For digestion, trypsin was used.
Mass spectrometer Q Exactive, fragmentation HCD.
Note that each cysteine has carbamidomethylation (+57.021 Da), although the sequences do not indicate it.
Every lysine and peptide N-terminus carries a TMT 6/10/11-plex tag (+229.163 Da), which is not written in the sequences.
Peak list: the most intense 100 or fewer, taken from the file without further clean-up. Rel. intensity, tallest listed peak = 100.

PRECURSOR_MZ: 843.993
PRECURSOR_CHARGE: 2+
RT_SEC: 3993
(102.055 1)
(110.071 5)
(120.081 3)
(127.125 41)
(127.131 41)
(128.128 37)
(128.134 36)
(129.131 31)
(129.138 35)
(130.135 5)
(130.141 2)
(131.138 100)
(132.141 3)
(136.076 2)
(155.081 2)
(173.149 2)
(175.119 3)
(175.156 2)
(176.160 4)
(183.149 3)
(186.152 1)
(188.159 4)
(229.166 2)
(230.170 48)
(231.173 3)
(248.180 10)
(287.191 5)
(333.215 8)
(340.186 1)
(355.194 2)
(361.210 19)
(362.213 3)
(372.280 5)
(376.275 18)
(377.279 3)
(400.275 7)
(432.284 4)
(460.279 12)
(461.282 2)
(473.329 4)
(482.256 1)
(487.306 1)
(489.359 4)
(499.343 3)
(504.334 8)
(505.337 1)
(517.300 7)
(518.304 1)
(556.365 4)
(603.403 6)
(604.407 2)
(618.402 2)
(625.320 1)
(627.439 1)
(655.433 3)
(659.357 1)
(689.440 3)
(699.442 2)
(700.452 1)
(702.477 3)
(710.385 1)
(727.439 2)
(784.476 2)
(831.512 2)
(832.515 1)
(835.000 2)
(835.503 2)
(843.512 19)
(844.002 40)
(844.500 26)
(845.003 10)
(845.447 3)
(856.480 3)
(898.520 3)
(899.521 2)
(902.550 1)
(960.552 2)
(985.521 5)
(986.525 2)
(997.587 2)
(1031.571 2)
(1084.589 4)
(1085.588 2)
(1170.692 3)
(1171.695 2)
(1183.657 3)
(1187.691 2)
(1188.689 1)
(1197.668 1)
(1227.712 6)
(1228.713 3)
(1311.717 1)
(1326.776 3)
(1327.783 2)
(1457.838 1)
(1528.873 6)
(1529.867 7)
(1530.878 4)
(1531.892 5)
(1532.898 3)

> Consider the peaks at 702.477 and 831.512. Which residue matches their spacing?
The spacing of 129.035 matches glutamate (E), whose residue mass is 129.043.

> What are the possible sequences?
MVGPIEEVVQK
Match confidence: 0.99

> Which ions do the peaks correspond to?
reporter ion (131.138), intact tag (230.170), reporter ion (127.125), reporter ion (127.131), reporter ion (128.128), reporter ion (128.134), reporter ion (129.138), reporter ion (129.131), b1 (361.210), y1 (376.275), b2 (460.279), a1 (333.215), y2 (504.334), b3 (517.300), y9 (1227.712), y3 (603.403), reporter ion (130.135), b7 (985.521), a2 (432.284), b8 (1084.589), y8 (1170.692), intact tag iso1 (231.173), reporter ion iso1 (132.141), y1 iso1 (377.279), b1 iso1 (362.213), y10 (1326.776), y4 (702.477), y9 iso1 (1228.713), b6 (856.480), b9 (1183.657), y6 (960.552), b7 iso1 (986.525), y5 (831.512), a5 (699.442), reporter ion (130.141), y10 iso1 (1327.783), b8 iso1 (1085.588), b5 (727.439), b2 iso1 (461.282), y3 iso1 (604.407), y8 iso1 (1171.695), b3 iso1 (518.304), E immonium (102.055), y2 iso1 (505.337), y2-NH3 (487.306), b10 (1311.717), y5 iso1 (832.515), PIE internal (340.186)

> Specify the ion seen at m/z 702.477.
m/z 702.477: y4, the last 4 residues (VVQK), charge 1+.